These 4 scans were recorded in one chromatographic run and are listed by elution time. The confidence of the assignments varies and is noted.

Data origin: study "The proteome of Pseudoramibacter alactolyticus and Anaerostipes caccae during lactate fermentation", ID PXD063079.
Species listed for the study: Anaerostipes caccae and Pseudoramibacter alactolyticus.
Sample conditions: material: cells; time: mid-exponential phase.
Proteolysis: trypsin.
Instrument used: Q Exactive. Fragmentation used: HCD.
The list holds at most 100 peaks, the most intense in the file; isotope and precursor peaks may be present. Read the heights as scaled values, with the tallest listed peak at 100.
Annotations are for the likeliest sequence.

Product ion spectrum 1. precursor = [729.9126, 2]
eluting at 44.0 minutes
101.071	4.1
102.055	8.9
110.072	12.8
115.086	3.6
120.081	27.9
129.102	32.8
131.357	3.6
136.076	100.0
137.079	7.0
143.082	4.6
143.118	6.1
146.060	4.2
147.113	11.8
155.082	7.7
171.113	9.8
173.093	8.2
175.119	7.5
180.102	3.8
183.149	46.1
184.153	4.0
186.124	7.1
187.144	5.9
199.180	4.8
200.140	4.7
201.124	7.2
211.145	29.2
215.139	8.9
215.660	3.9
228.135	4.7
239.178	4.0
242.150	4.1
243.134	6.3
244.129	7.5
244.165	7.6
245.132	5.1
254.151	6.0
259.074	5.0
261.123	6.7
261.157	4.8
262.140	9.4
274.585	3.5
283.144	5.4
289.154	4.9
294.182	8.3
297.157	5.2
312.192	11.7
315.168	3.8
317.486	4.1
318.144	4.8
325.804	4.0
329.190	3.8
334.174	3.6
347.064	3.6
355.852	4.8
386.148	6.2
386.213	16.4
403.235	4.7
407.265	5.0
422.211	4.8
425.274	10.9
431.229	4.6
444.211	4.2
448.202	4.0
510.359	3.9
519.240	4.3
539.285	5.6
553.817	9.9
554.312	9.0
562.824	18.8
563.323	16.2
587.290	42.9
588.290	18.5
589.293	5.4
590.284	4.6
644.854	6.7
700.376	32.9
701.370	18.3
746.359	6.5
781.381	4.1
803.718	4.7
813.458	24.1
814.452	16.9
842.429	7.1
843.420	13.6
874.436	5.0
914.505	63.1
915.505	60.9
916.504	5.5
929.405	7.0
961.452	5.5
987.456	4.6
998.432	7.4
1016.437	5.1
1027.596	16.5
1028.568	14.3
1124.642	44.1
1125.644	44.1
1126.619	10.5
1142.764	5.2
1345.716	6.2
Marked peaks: [(175.119, "y1"), (329.190, "y3"), (386.213, "y4"), (587.290, "y6"), (700.376, "y7"), (813.458, "y8"), (914.505, "y9"), (1027.596, "y10"), (1124.642, "y11"), (562.824, "y11^2"), (171.113, "b2"), (334.174, "b3"), (431.229, "b4"), (553.817, "y11-H2O^2"), (554.312, "y11-NH3^2"), (143.118, "a2"), (403.235, "a4"), (155.082, "internal-GP"), (183.149, "internal-PI-CO"), (187.144, "internal-IT-CO"), (201.124, "internal-IS"), (211.145, "internal-PI"), (215.139, "internal-IT"), (261.123, "internal-YP"), (294.182, "internal-PIT-H2O"), (297.157, "internal-ISN-H2O"), (312.192, "internal-PIT"), (315.168, "internal-ISN"), (318.144, "internal-GYP"), (425.274, "internal-PITL"), (136.076, "imm Y"), (137.079, "imm Y isotope"), (184.153, "internal-PI-CO isotope"), (563.323, "y11^2 isotope"), (588.290, "y6 isotope"), (589.293, "y6 2nd isotope"), (915.505, "y9 isotope"), (916.504, "y9 2nd isotope"), (1125.644, "y11 isotope")]
Proposed peptide: IGYPITLISNGPGR at M+1 (confidence 0.99)
Calculated mass: 1456.8038 Da

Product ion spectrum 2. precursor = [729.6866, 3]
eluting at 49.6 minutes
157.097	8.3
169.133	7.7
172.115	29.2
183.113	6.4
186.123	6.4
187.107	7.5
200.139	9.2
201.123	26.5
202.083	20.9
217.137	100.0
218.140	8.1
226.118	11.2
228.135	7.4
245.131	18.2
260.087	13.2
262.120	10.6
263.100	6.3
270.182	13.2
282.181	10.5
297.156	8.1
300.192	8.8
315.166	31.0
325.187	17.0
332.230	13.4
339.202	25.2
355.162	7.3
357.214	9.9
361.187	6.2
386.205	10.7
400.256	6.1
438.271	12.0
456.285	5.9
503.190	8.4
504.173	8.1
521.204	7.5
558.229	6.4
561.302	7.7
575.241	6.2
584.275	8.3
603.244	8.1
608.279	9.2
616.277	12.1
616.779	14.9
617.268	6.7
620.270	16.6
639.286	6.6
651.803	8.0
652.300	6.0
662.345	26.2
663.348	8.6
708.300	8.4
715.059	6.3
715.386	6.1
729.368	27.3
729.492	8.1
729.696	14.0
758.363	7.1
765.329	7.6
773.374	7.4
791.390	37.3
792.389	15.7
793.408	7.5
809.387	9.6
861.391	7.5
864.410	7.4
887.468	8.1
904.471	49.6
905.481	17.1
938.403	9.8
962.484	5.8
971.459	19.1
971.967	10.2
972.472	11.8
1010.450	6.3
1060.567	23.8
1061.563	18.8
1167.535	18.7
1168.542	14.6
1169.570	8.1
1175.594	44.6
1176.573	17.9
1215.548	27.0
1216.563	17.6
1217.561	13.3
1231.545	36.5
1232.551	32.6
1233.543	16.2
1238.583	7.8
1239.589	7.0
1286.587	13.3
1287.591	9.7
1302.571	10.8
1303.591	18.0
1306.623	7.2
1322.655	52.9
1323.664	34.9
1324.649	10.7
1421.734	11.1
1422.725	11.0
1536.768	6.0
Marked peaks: [(332.230, "y3"), (561.302, "y5"), (662.345, "y6"), (791.390, "y7"), (904.471, "y8"), (1060.567, "y10"), (1175.594, "y11"), (1322.655, "y12"), (1421.734, "y13"), (971.459, "y18^2"), (245.131, "b2"), (765.329, "b7"), (773.374, "y7-H2O"), (217.137, "a2"), (260.087, "internal-SGD"), (270.182, "internal-GVI"), (361.187, "internal-FNV"), (218.140, "a2 isotope"), (663.348, "y6 isotope"), (792.389, "y7 isotope"), (905.481, "y8 isotope"), (971.967, "y18^2 isotope"), (972.472, "y18^2 2nd isotope"), (1061.563, "y10 isotope"), (1323.664, "y12 isotope"), (1422.725, "y13 isotope")]
Proposed peptide: MLSGDFNVFDGVIETNDGKK at M+1 (confidence 0.99)
Calculated mass: 2185.0361 Da

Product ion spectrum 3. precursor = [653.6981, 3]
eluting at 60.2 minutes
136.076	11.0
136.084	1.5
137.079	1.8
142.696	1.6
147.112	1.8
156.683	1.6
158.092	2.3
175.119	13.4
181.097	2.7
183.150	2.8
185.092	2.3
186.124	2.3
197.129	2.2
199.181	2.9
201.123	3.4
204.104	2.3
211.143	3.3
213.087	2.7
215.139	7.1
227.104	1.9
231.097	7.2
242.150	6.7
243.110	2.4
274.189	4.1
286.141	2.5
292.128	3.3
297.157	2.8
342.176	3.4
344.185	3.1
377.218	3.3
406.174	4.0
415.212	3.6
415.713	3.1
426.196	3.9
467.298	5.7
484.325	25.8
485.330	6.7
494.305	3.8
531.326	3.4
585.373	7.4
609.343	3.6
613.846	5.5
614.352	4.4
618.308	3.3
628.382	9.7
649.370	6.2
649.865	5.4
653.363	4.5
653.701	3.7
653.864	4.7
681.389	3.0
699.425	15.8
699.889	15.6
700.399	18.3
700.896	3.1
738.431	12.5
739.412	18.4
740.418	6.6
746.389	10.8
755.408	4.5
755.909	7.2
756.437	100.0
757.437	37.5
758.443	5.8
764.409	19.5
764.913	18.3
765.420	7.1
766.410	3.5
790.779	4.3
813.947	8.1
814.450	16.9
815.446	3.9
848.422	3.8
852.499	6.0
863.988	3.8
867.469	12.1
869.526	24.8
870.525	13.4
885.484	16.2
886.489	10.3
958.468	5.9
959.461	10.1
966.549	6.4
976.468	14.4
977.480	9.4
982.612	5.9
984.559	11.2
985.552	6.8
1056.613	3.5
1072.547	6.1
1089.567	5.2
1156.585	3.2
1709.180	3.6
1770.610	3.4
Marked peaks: [(175.119, "y1"), (274.189, "y2"), (484.325, "y4"), (585.373, "y5"), (699.425, "y6"), (756.437, "y7"), (869.526, "y8"), (982.612, "y9"), (242.150, "b3"), (746.389, "b7"), (976.468, "b9"), (1089.567, "b10"), (158.092, "y1-NH3"), (467.298, "y4-NH3"), (738.431, "y7-H2O"), (739.412, "y7-NH3"), (852.499, "y8-NH3"), (958.468, "b9-H2O"), (959.461, "b9-NH3"), (1072.547, "b10-NH3"), (653.363, "p^3"), (183.150, "internal-PL-CO"), (201.123, "internal-VT"), (211.143, "internal-PL"), (213.087, "internal-TE-H2O"), (231.097, "internal-TE"), (243.110, "internal-QN"), (292.128, "internal-YQ"), (342.176, "internal-QNV"), (344.185, "internal-TEL"), (406.174, "internal-YQN"), (136.076, "imm Y"), (137.079, "imm Y isotope"), (485.330, "y4 isotope"), (653.701, "p^3 isotope"), (740.418, "y7-NH3 isotope"), (757.437, "y7 isotope"), (758.443, "y7 2nd isotope"), (870.525, "y8 isotope")]
Proposed peptide: AGIYQNVTELIGNTPLVR at M+1 (confidence 0.99)
Calculated mass: 1957.0633 Da

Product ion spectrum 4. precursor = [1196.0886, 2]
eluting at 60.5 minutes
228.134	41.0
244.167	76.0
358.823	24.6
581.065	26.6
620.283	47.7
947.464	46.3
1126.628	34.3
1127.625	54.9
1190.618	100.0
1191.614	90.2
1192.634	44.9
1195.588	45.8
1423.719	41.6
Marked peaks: [(244.167, "y2"), (1190.618, "y10"), (228.134, "b2"), (1195.588, "p^2"), (1191.614, "y10 isotope")]
Proposed peptide: NLGGIEEMNEIPDM(+15.99)IFIVDPK at M+1 (confidence 0.55) or anything else (confidence 0.45)